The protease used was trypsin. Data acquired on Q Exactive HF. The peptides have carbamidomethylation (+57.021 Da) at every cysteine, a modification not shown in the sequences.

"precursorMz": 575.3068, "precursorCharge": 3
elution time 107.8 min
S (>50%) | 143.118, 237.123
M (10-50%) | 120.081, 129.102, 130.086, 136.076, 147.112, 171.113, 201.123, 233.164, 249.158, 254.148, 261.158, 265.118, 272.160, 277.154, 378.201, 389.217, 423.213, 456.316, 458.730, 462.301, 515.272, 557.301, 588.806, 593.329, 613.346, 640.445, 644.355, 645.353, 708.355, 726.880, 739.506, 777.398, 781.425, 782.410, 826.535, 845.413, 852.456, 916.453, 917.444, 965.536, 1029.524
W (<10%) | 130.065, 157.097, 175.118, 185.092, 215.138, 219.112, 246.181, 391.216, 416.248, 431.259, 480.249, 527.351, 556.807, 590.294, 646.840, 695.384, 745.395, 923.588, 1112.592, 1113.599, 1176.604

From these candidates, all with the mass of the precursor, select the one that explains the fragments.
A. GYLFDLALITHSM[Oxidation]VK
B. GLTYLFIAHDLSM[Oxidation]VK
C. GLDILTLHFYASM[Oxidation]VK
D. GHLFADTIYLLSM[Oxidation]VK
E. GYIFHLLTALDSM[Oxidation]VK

B; GLTYLFIAHDLSM[Oxidation]VK. b and y ions matched in the spectrum: 3 for A, 19 for B, 6 for C, 4 for D and 4 for E.

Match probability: 0.99
Fragment ions: 120.081 immonium F, 129.102 y1-H2O, 130.086 y1-NH3, 136.076 immonium Y, 143.118 a2, 147.112 y1, 171.113 b2, 201.123 internal LS, 215.138 internal LT, 233.164 internal LF-CO, 237.123 internal TY-CO, 246.181 y2, 249.158 internal YL-CO, 254.148 b3-H2O, 261.158 internal LF, 265.118 internal TY, 272.160 b3, 277.154 internal YL, 378.201 internal LTY, 416.248 y4-CH4SO, 423.213 y7(2+), 458.730 y8(2+), 480.249 y4, 515.272 y9(2+), 556.807 y10-CH4SO(2+), 588.806 y10(2+), 593.329 y5, 613.346 y11-CH4SO(2+), 644.355 y6-CH4SO, 645.353 y11(2+), 695.384 b6, 708.355 y6, 726.880 y12(2+), 777.398 y13(2+), 845.413 y7, 852.456 y8-CH4SO, 916.453 y8, 965.536 y9-CH4SO, 1029.524 y9, 1176.604 y10